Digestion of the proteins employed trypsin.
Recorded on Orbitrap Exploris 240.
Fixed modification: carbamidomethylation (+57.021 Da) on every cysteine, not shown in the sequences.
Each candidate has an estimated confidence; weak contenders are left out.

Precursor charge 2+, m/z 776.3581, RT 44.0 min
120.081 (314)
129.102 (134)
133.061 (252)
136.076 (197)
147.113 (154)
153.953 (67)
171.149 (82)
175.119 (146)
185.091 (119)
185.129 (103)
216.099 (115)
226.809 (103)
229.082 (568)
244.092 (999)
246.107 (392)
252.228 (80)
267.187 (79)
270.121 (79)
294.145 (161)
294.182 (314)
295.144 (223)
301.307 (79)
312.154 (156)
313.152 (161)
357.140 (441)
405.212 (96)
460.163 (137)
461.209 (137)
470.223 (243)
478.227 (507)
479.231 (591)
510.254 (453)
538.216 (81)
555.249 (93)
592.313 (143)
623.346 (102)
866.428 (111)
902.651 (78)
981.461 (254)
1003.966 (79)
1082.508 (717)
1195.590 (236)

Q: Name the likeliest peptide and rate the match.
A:
1. (+42.01)-ADQLTDDQISEFK (prob. 90%)

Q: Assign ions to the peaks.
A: immonium F (120.081); y1-H2O (129.102); y1 (147.113); int. DQ-CO (216.099); b2 (229.082); int. DQ (244.092); y2 (294.182); b3 (357.140); y3-H2O (405.212); b4 (470.223); y4 (510.254); y5 (623.346); y7 (866.428); y8 (981.461); y9 (1082.508); y10 (1195.590)

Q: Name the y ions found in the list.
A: y1, y2, y4, y5, y7, y8, y9 and y10.

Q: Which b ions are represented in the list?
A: b2, b3 and b4.

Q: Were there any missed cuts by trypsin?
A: It has none.